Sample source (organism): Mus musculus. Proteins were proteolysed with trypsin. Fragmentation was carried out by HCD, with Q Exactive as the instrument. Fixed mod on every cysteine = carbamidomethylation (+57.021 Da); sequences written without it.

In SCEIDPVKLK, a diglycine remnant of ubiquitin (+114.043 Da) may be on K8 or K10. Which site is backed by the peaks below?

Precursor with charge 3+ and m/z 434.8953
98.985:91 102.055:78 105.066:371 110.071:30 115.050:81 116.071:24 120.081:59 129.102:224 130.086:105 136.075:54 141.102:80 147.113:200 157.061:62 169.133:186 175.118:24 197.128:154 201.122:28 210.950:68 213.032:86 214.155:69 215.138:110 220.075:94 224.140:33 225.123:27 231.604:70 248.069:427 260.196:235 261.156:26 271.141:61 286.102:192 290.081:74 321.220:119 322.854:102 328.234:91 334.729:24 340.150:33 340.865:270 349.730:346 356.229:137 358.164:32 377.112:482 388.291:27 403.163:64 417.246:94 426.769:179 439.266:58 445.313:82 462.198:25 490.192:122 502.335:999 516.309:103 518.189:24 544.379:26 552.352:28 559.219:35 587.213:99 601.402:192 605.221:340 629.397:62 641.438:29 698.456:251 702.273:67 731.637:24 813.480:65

Ion evidence (y1 at 147.113 and y2 at 260.196) fits K8, not K10. The site of modification is K8; the peptide is SCEIDPVK(+114.04)LK.

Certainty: 0.99
What each peak is:
147.113,y1
260.196,y2
502.335,y3
601.402,y4
698.456,y5
349.730,y5++
813.480,y6
248.069,b2
377.112,b3
490.192,b4
605.221,b5
702.273,b6
129.102,y1-H2O
130.086,y1-NH3
587.213,b5-H2O
220.075,a2
462.198,a4
169.133,internal-PV-CO
197.128,internal-PV
290.081,internal-CE
328.234,internal-K(+114.04)L-CO
356.229,internal-K(+114.04)L
403.163,internal-CEI
439.266,internal-PVK(+114.04)
518.189,internal-CEID
552.352,internal-PVK(+114.04)L
102.055,immonium E